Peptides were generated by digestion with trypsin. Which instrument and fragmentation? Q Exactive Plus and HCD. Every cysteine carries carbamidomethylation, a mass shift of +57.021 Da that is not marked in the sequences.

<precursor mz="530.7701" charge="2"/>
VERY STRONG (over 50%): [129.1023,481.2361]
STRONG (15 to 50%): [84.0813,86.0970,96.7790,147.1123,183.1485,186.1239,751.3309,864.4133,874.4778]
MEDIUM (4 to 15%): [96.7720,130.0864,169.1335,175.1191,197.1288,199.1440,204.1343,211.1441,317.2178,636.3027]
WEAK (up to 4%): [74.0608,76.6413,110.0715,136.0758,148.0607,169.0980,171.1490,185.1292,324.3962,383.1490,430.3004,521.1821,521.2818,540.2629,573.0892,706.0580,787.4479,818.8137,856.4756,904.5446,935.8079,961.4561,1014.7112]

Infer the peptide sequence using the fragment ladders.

The neutral mass calculated from the precursor m/z 530.7701 and charge 2+ is 1059.526 Da.

Series: y; read from: C-terminus; start: water plus a proton (19.018):
y1 147.1123: +128.0945 = K
y? 521.2818: +374.1695 = residues not identified by this step
y? 636.3027: +115.0209 = D
y? 751.3309: +115.0282 = D
y? 864.4133: +113.0824 = L/I
y? 961.4561: +97.0428 = P
Remainder from the last y ion to MH+: 99.08 = V

The b ladder begins at 1.007 (a proton) and is read from the N-terminus:
b2 197.1288: +196.1215 = a mass that would fit P + V
b? 540.2629: +343.1341 = residues not identified by this step

Reading, N- to C-terminus: VPLDD[374.1695]K (unresolved stretches are given as masses). L = Leu or Ile.

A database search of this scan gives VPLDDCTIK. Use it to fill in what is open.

- C[+57.0215]TI: calculated 374.162, observed 374.1695
Whole peptide: calculated 1059.527 Da, measured 1059.526.

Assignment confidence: 99%
Peaks accounted for: 74.06 is imm(T); 84.08 is imm(K-NH3); 86.10 is imm(L/I); 129.10 is y1-H2O; 130.09 is y1-NH3; 147.11 is y1; 169.13 is a2; 183.15 is int PL-CO; 197.13 is b2; 211.14 is int PL; 481.24 is y8++; 521.28 is y4; 540.26 is b5; 636.30 is y5; 751.33 is y6; 864.41 is y7; 961.46 is y8